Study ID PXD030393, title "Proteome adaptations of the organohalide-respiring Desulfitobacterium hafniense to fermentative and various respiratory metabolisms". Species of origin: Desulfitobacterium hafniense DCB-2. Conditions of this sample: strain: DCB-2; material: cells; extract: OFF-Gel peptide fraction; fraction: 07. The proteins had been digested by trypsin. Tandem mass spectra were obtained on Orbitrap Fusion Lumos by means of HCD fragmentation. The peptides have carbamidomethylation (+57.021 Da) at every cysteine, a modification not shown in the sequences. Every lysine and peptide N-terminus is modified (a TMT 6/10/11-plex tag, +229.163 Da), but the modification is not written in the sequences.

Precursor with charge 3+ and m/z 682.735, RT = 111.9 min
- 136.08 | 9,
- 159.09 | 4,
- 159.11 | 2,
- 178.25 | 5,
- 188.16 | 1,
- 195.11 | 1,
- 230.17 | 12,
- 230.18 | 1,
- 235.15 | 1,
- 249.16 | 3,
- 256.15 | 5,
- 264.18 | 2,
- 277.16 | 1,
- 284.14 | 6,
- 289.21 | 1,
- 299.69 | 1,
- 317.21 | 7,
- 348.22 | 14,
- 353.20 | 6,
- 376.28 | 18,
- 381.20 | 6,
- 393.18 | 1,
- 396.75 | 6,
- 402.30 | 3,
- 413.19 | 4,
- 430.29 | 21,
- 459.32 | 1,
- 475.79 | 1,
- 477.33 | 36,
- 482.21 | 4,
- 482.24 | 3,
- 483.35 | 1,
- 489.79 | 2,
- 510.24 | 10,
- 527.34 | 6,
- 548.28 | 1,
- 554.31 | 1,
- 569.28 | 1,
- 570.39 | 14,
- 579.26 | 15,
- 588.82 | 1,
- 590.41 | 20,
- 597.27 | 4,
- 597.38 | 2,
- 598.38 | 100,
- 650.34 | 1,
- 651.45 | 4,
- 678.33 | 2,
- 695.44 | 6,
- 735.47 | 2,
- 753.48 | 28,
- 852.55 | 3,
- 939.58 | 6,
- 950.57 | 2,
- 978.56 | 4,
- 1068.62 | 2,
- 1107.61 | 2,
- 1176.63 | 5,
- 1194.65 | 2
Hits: {"SLPAPPWESVYLTK": 0.99}
Modifications: only the fixed ones; Chemical formula: C92[13C]8H154N18[15N]2O25; Share of listed intensity explained: 82%; Bonds covered: 12 of 13; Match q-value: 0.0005; Measured neutral mass: 2045.183 Da; Termini: one end was not made by the enzyme; Residues the ladder does not order: P6-W7
Ion assignments: 136.08: imm Y, 159.09: imm W, 195.11: int PP, 230.17: whole tag, 249.16: int YL-CO, 256.15: int PW-CO, 277.16: int YL, 284.14: int PW, 289.21: a1, 317.21: b1, 376.28: y1, 381.20: int PPW, 402.30: a2, 413.19: int PWE, 430.29: b2, 459.32: y2-H2O, 477.33: y2, 510.24: int PPWE, 527.34: b3, 570.39: a4, 590.41: y3, 597.27: int PPWES, 598.38: b4, 678.33: int PAPPWE, 695.44: b5, 735.47: y4-H2O, 753.48: y4, 852.55: y5, 939.58: y6, 950.57: a7, 978.56: b7, 1068.62: y7, 1107.61: b8, 1176.63: b9-H2O, 1194.65: b9